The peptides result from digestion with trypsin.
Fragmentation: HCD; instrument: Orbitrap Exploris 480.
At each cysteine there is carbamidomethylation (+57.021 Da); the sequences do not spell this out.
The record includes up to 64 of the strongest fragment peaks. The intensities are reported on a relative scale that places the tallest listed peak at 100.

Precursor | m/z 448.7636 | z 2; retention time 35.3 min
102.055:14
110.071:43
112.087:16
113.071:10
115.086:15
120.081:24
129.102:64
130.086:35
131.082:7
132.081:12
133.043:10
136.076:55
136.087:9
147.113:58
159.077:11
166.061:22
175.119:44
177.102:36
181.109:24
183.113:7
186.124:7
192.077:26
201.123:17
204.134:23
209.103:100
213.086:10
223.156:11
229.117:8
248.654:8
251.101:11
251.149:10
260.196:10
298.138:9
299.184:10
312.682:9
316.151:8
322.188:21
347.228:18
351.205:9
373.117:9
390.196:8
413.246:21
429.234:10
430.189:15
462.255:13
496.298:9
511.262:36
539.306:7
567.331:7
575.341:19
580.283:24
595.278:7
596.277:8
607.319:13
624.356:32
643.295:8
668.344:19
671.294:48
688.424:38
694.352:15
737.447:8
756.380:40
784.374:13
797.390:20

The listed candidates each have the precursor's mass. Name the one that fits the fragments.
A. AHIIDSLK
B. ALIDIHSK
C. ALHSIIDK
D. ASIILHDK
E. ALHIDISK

Select A (AHIIDSLK).

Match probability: 99%
Ion assignments: 110.071 = Imm-H; 129.102 = y1-H2O; 130.086 = y1-NH3; 147.113 = y1; 181.109 = a2; 209.103 = b2; 260.196 = y2; 298.138 = int(IDS-H2O); 316.151 = int(IDS); 322.188 = b3; 347.228 = y3; 413.246 = y7(2+); 429.234 = int(IIDS); 462.255 = y4; 575.341 = y5; 688.424 = y6